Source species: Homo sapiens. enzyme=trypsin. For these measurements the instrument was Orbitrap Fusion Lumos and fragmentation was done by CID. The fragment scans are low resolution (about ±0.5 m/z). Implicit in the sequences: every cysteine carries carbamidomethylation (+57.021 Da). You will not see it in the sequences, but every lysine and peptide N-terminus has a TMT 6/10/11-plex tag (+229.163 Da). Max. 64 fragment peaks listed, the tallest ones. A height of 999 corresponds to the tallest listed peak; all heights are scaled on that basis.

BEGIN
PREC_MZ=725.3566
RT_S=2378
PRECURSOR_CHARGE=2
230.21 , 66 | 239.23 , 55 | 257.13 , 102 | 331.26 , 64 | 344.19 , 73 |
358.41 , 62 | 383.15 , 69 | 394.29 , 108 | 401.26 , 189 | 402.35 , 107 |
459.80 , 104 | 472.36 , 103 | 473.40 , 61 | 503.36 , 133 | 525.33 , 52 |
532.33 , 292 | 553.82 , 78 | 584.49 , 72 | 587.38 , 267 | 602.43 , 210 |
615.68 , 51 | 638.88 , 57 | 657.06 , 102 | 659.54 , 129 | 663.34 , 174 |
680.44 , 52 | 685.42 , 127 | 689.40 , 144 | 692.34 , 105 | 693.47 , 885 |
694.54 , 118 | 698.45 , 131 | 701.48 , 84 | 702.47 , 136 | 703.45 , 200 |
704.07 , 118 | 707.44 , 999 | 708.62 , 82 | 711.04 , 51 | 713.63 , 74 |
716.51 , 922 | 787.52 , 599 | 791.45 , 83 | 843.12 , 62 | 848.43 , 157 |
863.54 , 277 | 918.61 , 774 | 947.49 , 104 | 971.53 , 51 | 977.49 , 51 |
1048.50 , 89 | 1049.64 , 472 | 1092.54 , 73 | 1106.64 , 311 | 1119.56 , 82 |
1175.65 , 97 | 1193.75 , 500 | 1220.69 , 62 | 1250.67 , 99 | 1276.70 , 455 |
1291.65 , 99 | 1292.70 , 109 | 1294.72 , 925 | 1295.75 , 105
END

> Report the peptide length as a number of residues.
Number of residues: 13.

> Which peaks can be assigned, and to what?
257.13 y2 +TH; 344.19 y3 +S; 401.26 y4 +G; 532.33 y5 +M; 663.34 y6 +M; 791.45 y8 +GA; 848.43 y9 +G; 947.49 y10 +V; 1048.50 y11 +T; 1119.56 y12 +A; 331.26 b1 +T; 402.35 b2 +A; 503.36 b3 +T; 602.43 b4 +V; 659.54 b5 +G; 787.52 b7 +GA; 918.61 b8 +M; 1049.64 b9 +M; 1106.64 b10 +G; 1193.75 b11 +S; 1294.72 b12 +T; 239.23 y2-H2O; 383.15 y4-H2O; 584.49 b4-H2O; 698.45 b6-H2O; 1175.65 b11-H2O; 1276.70 b12-H2O; 1295.75 b12 M+1

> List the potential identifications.
TATVGGAMMGSTH
How sure: 0.99